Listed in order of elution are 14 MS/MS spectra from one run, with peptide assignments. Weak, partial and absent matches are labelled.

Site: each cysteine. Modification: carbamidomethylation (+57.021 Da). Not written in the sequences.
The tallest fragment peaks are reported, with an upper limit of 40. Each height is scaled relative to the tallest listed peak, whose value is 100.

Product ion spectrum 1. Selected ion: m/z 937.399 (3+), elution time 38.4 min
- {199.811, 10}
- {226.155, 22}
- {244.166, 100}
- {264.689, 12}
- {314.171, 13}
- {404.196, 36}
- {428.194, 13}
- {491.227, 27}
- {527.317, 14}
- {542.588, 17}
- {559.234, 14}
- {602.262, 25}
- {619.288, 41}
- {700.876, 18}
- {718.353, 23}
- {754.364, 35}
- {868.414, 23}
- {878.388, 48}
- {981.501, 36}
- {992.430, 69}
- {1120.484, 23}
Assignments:
- 226.155: y2-H2O
- 244.166: y2
- 314.171: b3
- 404.196: y3
- 491.227: y4
- 602.262: y5-NH3
- 619.288: y5
- 718.353: y6
- 878.388: y7
- 992.430: y8
- 1120.484: y9
Suggested sequence: LEALMDEGGLQDCGNSQNCVQSCPK 0.90
Modified residues: only the fixed ones | Share of listed intensity explained: 69% | Neutral mass: 2809.175 Da | Order taken from the database: L1-A3, L4-S16, P24-K25

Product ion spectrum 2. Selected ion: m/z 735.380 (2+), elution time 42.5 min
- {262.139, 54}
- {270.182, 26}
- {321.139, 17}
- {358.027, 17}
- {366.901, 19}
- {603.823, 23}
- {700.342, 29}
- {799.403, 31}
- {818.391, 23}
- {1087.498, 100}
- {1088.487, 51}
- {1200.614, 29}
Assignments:
- 270.182: b3
- 700.342: y7
- 799.403: y8
- 1087.498: y11
Suggested sequence: VAVLGCAVNGPGEAR 0.90
Modified residues: only the fixed ones | Share of listed intensity explained: 44% | Neutral mass: 1468.745 Da | Order taken from the database: V1-V3, G5-A7, N9-R15

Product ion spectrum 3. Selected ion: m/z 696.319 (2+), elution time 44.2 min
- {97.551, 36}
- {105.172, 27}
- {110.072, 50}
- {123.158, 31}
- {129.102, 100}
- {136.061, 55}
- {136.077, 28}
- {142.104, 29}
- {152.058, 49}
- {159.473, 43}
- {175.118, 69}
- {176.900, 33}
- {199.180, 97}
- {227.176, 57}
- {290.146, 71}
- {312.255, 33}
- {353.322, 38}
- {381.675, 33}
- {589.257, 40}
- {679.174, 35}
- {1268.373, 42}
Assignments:
- 175.118: y1
- 199.180: a2
- 227.176: b2
- 290.146: y2
- 589.257: y5
Suggested sequence: ILMDCGISPDDR 0.90
Modified residues: only the fixed ones | Share of listed intensity explained: 33% | Neutral mass: 1390.623 Da | Order taken from the database: M3-I7, S8-D10

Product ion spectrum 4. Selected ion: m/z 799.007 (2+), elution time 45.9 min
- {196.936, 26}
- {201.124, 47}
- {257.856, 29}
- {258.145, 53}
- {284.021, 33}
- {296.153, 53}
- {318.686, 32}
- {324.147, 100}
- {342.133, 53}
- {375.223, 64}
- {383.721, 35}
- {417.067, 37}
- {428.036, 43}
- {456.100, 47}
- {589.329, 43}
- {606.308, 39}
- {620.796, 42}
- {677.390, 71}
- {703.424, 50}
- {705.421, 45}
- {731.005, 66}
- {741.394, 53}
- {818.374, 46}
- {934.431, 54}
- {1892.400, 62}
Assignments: -
Suggested sequence: no confident match
Neutral mass: 1595.999 Da

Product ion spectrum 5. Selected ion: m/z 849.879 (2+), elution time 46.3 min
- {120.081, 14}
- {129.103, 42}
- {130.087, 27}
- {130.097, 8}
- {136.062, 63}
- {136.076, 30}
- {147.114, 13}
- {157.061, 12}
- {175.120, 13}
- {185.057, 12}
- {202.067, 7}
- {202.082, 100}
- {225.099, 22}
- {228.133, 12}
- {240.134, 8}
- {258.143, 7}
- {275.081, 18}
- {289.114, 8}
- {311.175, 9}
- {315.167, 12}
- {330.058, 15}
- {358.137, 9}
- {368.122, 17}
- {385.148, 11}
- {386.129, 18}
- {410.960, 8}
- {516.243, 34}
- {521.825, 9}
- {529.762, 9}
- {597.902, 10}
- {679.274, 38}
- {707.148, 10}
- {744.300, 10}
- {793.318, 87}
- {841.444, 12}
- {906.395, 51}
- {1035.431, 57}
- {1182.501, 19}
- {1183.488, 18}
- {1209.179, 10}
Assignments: -
Suggested sequence: not identified
Neutral mass: 1697.743 Da
A peptide near this m/z would explain some peaks: SNSNLFEINCNEEK (2+, m/z 849.38): y1 147.114, b2 202.082, b3 289.114, b5 516.243, y5 679.274, y6 793.318, y7 906.395

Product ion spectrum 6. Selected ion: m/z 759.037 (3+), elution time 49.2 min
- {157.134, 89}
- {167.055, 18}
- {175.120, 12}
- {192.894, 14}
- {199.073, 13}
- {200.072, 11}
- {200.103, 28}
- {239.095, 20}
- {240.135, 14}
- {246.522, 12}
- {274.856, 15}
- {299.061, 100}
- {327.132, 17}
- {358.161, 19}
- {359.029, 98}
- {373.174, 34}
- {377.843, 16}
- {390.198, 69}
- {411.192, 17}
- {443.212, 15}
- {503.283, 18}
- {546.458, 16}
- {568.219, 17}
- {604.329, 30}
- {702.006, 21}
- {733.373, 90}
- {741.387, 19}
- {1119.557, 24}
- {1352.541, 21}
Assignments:
- 157.134: a2
- 200.103: int(QA)
- 358.161: int(EEV)
- 373.174: y3-NH3
- 390.198: y3
- 443.212: b4
- 503.283: y4
- 604.329: y5
- 733.373: y6
- 741.387: b8
- 1119.557: y10
Suggested sequence: AIEEVAAGASEQASEVETINEK 0.90
Modified residues: none | Share of listed intensity explained: 49% | Neutral mass: 2274.089 Da | Order taken from the database: A1-E4, V5-G8, A9-Q12, A13-V16, N20-K22

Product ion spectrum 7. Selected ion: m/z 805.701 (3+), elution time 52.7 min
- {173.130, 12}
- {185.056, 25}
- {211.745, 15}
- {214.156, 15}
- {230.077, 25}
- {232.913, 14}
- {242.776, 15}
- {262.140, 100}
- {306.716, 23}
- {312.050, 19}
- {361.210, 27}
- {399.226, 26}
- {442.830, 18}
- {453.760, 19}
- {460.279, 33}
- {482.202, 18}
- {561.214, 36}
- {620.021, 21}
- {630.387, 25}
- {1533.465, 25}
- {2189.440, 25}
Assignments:
- 230.077: b2
- 262.140: y2
- 361.210: y3
- 399.226: int(EGLV)
- 460.279: y4
- 561.214: b10 2+
- 630.387: y6
Suggested sequence: DNDDATHSHQFM(+15.99)QIEGLVVDK 0.90
Modified residues: oxidation on M12 | Share of listed intensity explained: 51% | Neutral mass: 2414.081 Da | Order taken from the database: D1-N2, D3-Q10, F11-E15, G16-L17, D20-K21

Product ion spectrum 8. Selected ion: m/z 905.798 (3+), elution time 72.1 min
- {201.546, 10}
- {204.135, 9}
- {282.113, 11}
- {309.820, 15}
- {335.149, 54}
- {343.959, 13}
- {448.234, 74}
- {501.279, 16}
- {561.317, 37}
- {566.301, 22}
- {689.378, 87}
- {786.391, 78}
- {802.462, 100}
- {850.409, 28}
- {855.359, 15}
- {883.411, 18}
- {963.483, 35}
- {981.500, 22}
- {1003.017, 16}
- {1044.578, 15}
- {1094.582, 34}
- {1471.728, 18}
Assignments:
- 335.149: y2
- 448.234: y3
- 561.317: y4
- 689.378: y5
- 802.462: y6
- 850.409: b8-H2O
- 963.483: b9-H2O
- 981.500: b9
- 1044.578: y8
- 1094.582: b10
Suggested sequence: HLNVSETSLIFGNGSDEIIQIICR 0.90
Modified residues: only the fixed ones | Share of listed intensity explained: 67% | Neutral mass: 2714.372 Da | Order taken from the database: H1-L9, F11-D16, E17-I18, C23-R24

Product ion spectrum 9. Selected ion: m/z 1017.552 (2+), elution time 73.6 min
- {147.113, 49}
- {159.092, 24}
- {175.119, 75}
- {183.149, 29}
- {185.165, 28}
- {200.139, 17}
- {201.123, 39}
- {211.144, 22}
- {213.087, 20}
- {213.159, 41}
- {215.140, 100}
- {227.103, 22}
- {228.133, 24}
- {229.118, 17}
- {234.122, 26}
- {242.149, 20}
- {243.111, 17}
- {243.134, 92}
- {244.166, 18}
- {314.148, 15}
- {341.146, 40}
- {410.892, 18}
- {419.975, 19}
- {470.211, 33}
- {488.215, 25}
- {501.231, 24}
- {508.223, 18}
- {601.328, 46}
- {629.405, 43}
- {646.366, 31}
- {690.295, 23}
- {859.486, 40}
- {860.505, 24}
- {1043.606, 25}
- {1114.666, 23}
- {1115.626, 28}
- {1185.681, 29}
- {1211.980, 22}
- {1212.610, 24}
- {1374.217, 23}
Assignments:
- 147.113: y1
- 215.140: a2
- 242.149: int(VAA)
- 243.134: b2
- 629.405: y6
- 859.486: y8
- 1043.606: y10
- 1114.666: y11
- 1185.681: y12
Suggested sequence: IEAGTFMVAAAITEGNVLVK 0.90
Modified residues: none | Share of listed intensity explained: 34% | Neutral mass: 2033.089 Da | Order taken from the database: I1-E2, A3-V8, A11-I12, T13-E14, G15-V19

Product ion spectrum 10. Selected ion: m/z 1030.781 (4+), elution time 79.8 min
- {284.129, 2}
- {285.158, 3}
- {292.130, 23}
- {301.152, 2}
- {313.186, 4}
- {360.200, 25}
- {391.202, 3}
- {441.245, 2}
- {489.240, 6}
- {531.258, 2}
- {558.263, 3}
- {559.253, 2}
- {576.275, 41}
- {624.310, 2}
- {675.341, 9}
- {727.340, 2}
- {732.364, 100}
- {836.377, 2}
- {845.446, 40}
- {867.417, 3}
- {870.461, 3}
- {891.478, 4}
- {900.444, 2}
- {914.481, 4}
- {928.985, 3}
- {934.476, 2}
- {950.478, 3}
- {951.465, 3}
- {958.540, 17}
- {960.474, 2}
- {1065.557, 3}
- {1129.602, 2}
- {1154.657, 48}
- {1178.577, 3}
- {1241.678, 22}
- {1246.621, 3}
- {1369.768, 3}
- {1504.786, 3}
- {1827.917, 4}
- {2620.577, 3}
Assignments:
- 285.158: int(VGQ)
- 292.130: b3
- 301.152: int(TQA)
- 313.186: int(QAI)
- 360.200: y4
- 391.202: b4
- 489.240: y5
- 558.263: b6-H2O
- 559.253: b6-NH3
- 576.275: b6
- 675.341: y7
- 732.364: y8
- 845.446: y9
- 870.461: y17-NH3 2+
- 914.481: y18 2+
- 950.478: b9
- 958.540: y10
- 1154.657: y12
- 1178.577: b11
- 1241.678: y13
- 1369.768: y14
- 1827.917: y18
Suggested sequence: GYAVGQFNLNNLEFTQAILQAAEEEKSPVILGVSEGAGR 0.90
Modified residues: none | Share of listed intensity explained: 89% | Neutral mass: 4119.095 Da | Order taken from the database: G1-A3, G5-Q6, F7-L9, L12-A21, A22-E25, P28-V29, V33-S34, G36-R39

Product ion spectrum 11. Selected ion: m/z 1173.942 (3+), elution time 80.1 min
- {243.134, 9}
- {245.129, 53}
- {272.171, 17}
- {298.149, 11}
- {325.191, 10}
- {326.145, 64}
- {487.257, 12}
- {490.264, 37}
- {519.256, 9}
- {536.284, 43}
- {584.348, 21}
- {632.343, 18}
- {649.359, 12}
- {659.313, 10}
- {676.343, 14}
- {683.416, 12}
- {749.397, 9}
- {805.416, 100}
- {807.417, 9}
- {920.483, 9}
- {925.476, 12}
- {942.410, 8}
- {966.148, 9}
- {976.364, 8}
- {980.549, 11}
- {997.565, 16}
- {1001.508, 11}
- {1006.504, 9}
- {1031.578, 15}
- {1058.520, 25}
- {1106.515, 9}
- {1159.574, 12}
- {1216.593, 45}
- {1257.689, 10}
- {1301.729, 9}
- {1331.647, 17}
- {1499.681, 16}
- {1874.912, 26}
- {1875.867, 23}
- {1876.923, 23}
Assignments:
- 326.145: int(PNN)
- 487.257: int(PFIE)
- 490.264: y5
- 536.284: int(PNNPI)
- 659.313: y6-NH3
- 676.343: y6
- 980.549: b10-NH3
- 997.565: b10
- 1001.508: y9
- 1058.520: y10
- 1159.574: y11
- 1216.593: y12
- 1331.647: y13
- 1499.681: y15-H2O
- 1874.912: y18
Suggested sequence: ITVSNGVLNVPNNPIIPFIEGDGTGPDIWNAASK 0.90
Modified residues: none | Share of listed intensity explained: 45% | Neutral mass: 3518.804 Da | Order taken from the database: I1-V10, P11-I16, P17-G21, P26-I28, N30-K34

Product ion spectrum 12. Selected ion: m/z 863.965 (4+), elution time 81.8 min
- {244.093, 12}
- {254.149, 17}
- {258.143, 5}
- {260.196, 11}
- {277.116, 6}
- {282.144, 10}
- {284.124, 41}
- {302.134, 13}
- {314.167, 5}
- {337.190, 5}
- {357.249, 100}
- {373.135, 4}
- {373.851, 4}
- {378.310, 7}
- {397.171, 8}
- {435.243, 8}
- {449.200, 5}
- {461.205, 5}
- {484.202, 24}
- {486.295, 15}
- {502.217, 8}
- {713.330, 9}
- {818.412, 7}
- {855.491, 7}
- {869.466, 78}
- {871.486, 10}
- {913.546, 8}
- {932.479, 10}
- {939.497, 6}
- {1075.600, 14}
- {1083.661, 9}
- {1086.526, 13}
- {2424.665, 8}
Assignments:
- 260.196: y2
- 282.144: b3-H2O
- 284.124: int(VDS-H2O)
- 302.134: int(VDS)
- 357.249: y3
- 373.135: int(ENE)
- 397.171: b4-H2O
- 484.202: b5-H2O
- 502.217: b5
- 913.546: y9
- 1083.661: y11
Suggested sequence: EAVDSVFAENEIEAVIHFAGLKAVGESVAIPLK 0.60
Neutral mass: 3451.831 Da

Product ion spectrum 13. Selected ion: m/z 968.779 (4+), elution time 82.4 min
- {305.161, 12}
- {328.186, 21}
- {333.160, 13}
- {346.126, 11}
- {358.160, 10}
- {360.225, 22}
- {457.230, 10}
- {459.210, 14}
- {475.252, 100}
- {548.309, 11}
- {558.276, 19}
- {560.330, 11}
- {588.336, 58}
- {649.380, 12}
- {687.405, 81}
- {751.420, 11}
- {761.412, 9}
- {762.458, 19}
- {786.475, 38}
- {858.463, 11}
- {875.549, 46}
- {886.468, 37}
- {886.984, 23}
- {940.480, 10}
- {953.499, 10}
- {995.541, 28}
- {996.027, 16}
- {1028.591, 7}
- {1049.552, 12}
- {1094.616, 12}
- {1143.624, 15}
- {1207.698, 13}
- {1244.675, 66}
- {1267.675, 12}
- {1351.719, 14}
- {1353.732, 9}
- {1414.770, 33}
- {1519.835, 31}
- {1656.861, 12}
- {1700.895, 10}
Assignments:
- 328.186: int(VID)
- 346.126: int(TDE)
- 358.160: int(DEL)
- 360.225: y3
- 457.230: int(DELV)
- 459.210: int(ITDE)
- 475.252: y4
- 560.330: b5-H2O
- 588.336: y5
- 649.380: b6
- 687.405: y6
- 762.458: b7
- 786.475: y7
- 875.549: b8
- 995.541: b20 2+
- 1028.591: y9
- 1143.624: y10
- 1207.698: b12
- 1244.675: y11
- 1414.770: y13
- 1519.835: b16-H2O
Suggested sequence: HVNKVALIGAGFVGSSYAFALINQGITDELVVIDVNK 0.90
Modified residues: none | Share of listed intensity explained: 71% | Neutral mass: 3871.087 Da | Order taken from the database: H1-A6, G9-F12, V13-A20, L21-Q24, G25-I26, E29-L30, V35-K37

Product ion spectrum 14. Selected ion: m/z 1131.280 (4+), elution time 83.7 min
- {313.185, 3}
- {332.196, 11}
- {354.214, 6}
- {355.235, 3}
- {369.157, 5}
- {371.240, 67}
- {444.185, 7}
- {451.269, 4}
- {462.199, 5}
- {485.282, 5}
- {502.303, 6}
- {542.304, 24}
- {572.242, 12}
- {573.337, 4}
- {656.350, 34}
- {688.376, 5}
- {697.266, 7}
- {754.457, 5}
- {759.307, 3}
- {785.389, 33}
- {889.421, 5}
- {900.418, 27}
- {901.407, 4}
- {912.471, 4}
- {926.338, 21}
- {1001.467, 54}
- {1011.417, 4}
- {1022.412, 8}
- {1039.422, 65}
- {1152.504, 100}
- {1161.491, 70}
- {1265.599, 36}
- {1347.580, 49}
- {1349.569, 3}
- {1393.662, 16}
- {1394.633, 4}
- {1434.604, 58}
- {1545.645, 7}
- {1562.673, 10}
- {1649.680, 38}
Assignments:
- 332.196: int(FLA)
- 354.214: y3-NH3
- 355.235: int(LIQ)
- 371.240: y3
- 462.199: int(QFAD)
- 485.282: y4
- 502.303: int(LIQF)
- 542.304: y5
- 572.242: y10-H2O 2+
- 656.350: y6
- 697.266: b6
- 785.389: y7
- 900.418: y8
- 926.338: b9
- 1001.467: y9
- 1022.412: b10-NH3
- 1039.422: b10
- 1152.504: b11
- 1161.491: y10
- 1265.599: b12
- 1347.580: y11
- 1393.662: b13
- 1434.604: y12
- 1545.645: y13-NH3
- 1562.673: y13
- 1649.680: y14
Suggested sequence: DNGSWHDGGILIQFADQWAAVFLAFLSQSWCTDENGNPVR 0.90
Modified residues: only the fixed ones | Share of listed intensity explained: 93% | Neutral mass: 4521.091 Da | Order taken from the database: D1-H6, D7-G9, F14-L26, P38-R40

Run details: Experimental condition: organism: Bacillus sp. Digestion: trypsin.